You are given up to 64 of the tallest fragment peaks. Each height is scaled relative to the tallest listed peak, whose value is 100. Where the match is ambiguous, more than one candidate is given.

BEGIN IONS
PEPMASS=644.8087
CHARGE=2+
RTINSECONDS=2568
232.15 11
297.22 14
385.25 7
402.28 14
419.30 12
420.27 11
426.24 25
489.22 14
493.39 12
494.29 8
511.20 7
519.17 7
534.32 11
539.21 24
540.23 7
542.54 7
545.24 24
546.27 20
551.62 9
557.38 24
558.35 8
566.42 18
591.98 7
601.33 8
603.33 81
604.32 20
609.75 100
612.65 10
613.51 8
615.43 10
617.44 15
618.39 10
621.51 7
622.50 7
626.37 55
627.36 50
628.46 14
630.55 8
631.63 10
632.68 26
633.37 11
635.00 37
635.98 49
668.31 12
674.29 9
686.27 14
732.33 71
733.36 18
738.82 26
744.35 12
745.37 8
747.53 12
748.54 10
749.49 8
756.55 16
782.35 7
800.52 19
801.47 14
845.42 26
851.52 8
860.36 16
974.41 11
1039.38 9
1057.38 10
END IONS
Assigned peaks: y2 at 232.15; y4-NH3 at 385.25; y4 at 402.28; b4-H2O at 426.24; y5 at 489.22; b5-H2O at 539.21; y6 at 546.27; b5 at 557.38; b5 isotope at 558.35; y7 at 603.33; y7 isotope at 604.32; precursor-H2O++ at 635.98; b6-H2O at 668.31; b6 at 686.27; y8 at 732.33; y8 isotope at 733.36; b8-H2O at 782.35; y9 at 845.42; y10 at 974.41; b11-H2O at 1039.38; b11 at 1057.38
Possible sequences:
  EGQELEGGSGIGR, probability 99%
Modifications: none; Chemical formula: C51H85N17O22; Monoisotopic mass: 1287.6055 Da; Error: -2.1 ppm; Precursor neutral mass: 1287.603 Da; Residues the ladder does not order: E1-Q3, G10-I11, G12-R13

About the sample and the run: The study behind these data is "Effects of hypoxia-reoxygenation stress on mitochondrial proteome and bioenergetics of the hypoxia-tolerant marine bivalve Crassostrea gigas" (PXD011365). Organism(s): Magallana gigas. Conditions of this sample: material: gill mitochondria; extract: phosphoprotein-enriched mitochondrial proteins. Protein digestion was performed with trypsin. Fragmentation | CID. Low-resolution MS/MS; allow 0.5 m/z on fragment masses.